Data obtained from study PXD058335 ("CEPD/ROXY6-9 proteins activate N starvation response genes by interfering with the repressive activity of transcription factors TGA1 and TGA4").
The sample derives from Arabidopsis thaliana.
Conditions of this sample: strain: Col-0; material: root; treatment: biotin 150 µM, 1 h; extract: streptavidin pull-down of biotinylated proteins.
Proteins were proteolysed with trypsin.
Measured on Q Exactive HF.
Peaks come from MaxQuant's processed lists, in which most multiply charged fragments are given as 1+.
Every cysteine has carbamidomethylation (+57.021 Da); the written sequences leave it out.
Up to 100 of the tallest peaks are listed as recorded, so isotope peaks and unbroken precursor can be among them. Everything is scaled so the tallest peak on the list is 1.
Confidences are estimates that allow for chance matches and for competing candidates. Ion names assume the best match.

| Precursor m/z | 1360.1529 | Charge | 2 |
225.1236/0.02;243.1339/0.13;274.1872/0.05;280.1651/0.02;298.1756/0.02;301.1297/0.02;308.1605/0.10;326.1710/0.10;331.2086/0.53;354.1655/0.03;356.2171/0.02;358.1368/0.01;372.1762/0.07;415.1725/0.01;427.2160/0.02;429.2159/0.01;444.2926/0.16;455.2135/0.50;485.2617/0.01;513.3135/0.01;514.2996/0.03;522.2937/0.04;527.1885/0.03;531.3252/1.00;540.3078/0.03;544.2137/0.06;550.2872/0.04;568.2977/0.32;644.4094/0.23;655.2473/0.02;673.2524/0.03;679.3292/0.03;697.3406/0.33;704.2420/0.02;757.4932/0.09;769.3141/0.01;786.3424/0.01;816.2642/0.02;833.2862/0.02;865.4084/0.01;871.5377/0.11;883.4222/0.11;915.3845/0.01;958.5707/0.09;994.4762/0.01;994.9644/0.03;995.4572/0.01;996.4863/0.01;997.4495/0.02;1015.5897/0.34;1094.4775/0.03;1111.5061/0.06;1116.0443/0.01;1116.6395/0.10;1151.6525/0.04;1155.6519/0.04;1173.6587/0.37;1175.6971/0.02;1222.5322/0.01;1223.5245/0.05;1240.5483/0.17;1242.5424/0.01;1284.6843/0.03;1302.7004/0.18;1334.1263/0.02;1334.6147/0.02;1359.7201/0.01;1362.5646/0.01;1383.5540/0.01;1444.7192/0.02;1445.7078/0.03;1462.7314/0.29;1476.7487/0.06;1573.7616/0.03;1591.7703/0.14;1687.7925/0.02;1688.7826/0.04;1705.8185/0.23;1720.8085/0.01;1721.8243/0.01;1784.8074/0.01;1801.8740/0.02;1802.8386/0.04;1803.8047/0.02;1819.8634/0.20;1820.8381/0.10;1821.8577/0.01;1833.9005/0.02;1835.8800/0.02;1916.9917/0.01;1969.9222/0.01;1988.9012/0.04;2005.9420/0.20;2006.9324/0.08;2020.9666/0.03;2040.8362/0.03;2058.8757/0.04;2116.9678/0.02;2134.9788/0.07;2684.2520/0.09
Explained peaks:
IE-H2O internal	225.1236
IE internal	243.1339
y2	274.1872
WN internal	301.1297
b3-NH3	326.1710
y3	331.2086
ELE-H2O internal	354.1655
IEL internal	356.2171
NNE internal	358.1368
ELE internal	372.1762
WNN internal	415.1725
LEW internal	429.2159
y4	444.2926
b4-NH3	455.2135
IELE internal	485.2617
y5-H2O	513.3135
y5-NH3	514.2996
y5	531.3252
EWNN internal	544.2137
b5-NH3	568.2977
y6	644.4094
b6-NH3	697.3406
y7	757.4932
y8	871.5377
b7-NH3	883.4222
y9	958.5707
y18-H2O 2+	994.4762
y18-NH3 2+	994.9644
y18-NH3 2+ M+1	995.4572
b8-H2O	996.4863
y10	1015.5897
b9-NH3	1111.5061
y11	1116.6395
y12-H2O	1155.6519
y12	1173.6587
b10-NH3	1240.5483
y13-H2O	1284.6843
y13	1302.7004
y14-H2O	1444.7192
y14-NH3	1445.7078
y14	1462.7314
y15-H2O	1573.7616
y15	1591.7703
y16-H2O	1687.7925
y16-NH3	1688.7826
y16	1705.8185
y17-NH3	1802.8386
y17	1819.8634
y18-NH3	1988.9012
y18	2005.9420
y18 M+1	2006.9324
b18-NH3	2058.8757
y19-H2O	2116.9678
y19	2134.9788
Peptide call: QTIELEWNNECEGTGSNLISLGVR
Confidence in the match: 0.99
Modifications: only the fixed ones | Chemical formula: C114H183N33O42S | Calculated mass: 2718.2919 Da | Precursor error: -0.2 ppm | Share of listed intensity explained: 85% | Bonds covered: 18 of 23